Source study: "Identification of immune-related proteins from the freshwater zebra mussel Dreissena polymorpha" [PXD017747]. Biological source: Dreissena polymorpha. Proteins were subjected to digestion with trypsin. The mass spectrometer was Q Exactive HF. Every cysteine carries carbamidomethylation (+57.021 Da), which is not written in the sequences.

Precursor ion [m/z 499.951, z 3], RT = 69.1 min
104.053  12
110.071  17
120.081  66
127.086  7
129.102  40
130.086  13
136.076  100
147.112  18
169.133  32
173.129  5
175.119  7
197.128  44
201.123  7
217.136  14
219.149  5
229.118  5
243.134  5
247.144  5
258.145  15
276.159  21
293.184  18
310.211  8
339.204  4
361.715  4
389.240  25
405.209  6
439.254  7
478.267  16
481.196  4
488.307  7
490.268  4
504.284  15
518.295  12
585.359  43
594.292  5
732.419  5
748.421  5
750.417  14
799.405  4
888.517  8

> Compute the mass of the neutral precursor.
Multiplying (m/z − 1.00728) by 3 gives a neutral mass of 1496.831 Da.

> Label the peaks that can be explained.
imm. Y = 136.076; imm. F = 120.081; PV internal = 197.128; y(5) = 585.359; y(1)-H2O = 129.102; PV-CO internal = 169.133; y(3) = 389.240; y(5)²⁺ = 293.184; y(1) = 147.112; y(2)-H2O = 258.145; FKDL internal = 504.284; b(6) = 750.417; y(1)-NH3 = 130.086; PVI internal = 310.211; y(4) = 488.307; DL-CO internal = 201.123; PVIE internal = 439.254; IE internal = 243.134; a(2) = 219.149; b(2) = 247.144; DL internal = 229.118; y(6) = 748.421; b(4) = 490.268

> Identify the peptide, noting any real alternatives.
VFKDLFYPVIEK
Conf.: 0.99
Close rivals: none

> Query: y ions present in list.
y1, y3, y4, y5 and y6.

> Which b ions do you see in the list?
b2, b4 and b6.